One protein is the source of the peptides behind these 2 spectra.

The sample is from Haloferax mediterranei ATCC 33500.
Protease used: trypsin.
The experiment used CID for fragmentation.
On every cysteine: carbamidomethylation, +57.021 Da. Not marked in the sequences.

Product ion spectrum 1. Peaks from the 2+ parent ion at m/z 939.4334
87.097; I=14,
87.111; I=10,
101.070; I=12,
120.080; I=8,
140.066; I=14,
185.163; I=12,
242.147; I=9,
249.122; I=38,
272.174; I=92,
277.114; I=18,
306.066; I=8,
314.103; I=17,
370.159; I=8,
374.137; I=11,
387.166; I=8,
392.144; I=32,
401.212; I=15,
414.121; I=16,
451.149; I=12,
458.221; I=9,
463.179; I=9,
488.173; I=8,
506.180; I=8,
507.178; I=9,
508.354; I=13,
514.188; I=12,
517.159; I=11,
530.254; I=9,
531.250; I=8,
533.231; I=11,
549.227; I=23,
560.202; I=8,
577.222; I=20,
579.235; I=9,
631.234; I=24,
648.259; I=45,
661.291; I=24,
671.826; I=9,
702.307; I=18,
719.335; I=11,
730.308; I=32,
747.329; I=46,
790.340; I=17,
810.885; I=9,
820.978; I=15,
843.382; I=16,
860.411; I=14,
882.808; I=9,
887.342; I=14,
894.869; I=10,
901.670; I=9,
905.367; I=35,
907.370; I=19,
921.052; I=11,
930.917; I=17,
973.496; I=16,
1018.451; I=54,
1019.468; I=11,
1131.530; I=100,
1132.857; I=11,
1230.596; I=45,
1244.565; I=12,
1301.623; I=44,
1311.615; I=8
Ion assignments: 272.174 -> y2, 401.212 -> y3, 530.254 -> y4, 661.291 -> y5, 790.340 -> y6, 905.367 -> y7, 1018.451 -> y8, 1131.530 -> y9, 1230.596 -> y10, 1301.623 -> y11, 277.114 -> b2, 392.144 -> b3, 506.180 -> b4, 577.222 -> b5, 648.259 -> b6, 747.329 -> b7, 860.411 -> b8, 973.496 -> b9, 887.342 -> y7-H2O, 374.137 -> b3-H2O, 488.173 -> b4-H2O, 560.202 -> b5-NH3, 631.234 -> b6-NH3, 730.308 -> b7-NH3, 843.382 -> b8-NH3, 249.122 -> a2, 549.227 -> a5, 719.335 -> a7, 930.917 -> p-NH3^2+, 242.147 -> int(AAV), 120.080 -> imm. F
Hits:
#1 FEDNAAVIIDEMEEPR [near certain]

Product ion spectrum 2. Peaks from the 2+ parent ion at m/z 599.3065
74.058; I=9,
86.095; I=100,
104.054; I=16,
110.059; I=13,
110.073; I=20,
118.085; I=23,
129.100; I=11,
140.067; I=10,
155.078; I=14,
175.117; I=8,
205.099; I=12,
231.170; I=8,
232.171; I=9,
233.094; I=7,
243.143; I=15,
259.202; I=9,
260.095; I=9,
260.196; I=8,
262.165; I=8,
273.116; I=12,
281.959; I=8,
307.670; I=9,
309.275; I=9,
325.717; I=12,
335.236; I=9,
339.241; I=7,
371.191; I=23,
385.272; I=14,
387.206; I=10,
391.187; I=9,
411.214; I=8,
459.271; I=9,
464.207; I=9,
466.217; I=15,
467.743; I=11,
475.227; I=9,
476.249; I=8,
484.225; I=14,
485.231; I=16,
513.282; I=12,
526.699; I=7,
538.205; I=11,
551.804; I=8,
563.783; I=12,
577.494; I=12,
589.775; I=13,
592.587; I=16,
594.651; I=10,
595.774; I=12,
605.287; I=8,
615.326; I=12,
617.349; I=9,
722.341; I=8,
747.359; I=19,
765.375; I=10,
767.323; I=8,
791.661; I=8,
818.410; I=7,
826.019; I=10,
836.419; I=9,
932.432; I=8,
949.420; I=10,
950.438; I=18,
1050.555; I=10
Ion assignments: 118.085 -> y1, 231.170 -> y2, 1050.555 -> y11, 205.099 -> b2, 476.249 -> b5, 836.419 -> b9, 387.206 -> b4-H2O, 818.410 -> b9-H2O, 86.095 -> imm. L/I, 104.054 -> imm. M
Hits:
#1 FGSIASTATMIV [very likely]

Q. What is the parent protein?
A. Large ribosomal subunit protein uL14 (rpl14P, I3R7P9).

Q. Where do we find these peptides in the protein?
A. FEDNAAVIIDEMEEPR (90-105), FGSIASTATMIV (121-132).

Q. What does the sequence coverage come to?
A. Of 132 residues, they cover 28 (21%).